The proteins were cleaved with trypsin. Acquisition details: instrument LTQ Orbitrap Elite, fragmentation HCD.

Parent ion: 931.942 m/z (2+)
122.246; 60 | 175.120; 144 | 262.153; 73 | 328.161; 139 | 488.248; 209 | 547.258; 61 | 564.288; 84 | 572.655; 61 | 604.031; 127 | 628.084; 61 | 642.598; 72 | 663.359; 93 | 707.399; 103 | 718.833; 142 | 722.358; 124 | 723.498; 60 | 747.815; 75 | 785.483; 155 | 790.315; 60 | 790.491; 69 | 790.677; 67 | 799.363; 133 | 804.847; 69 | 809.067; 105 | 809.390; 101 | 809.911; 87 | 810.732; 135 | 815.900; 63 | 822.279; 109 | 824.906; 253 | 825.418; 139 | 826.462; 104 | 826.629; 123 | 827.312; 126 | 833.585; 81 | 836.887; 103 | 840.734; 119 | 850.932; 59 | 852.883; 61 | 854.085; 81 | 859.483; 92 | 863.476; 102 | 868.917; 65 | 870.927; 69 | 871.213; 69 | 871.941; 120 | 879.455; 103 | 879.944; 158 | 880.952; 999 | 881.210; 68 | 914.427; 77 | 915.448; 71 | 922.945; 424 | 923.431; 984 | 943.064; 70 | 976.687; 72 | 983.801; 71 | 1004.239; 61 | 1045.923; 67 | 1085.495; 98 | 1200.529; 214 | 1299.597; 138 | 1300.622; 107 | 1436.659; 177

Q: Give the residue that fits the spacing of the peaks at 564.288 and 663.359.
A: The step is 99.071; valine (V) has residue mass 99.068 and matches it.

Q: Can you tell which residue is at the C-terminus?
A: It is arginine (R).

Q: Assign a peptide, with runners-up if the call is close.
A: QAQVHVDEFSPHPESR
Match probability: 0.99

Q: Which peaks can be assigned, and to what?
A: 175.12 (y1), 262.15 (y2), 328.16 (b3), 488.25 (y4), 547.26 (b5-NH3), 564.29 (b5), 663.36 (b6), 718.83 (y12^2), 722.36 (y6), 809.39 (y7), 922.95 (precursor-H2O^2), 923.43 (precursor-NH3^2), 1085.50 (y9), 1200.53 (y10), 1299.60 (y11), 1436.66 (y12)

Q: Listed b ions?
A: b3, b5 and b6.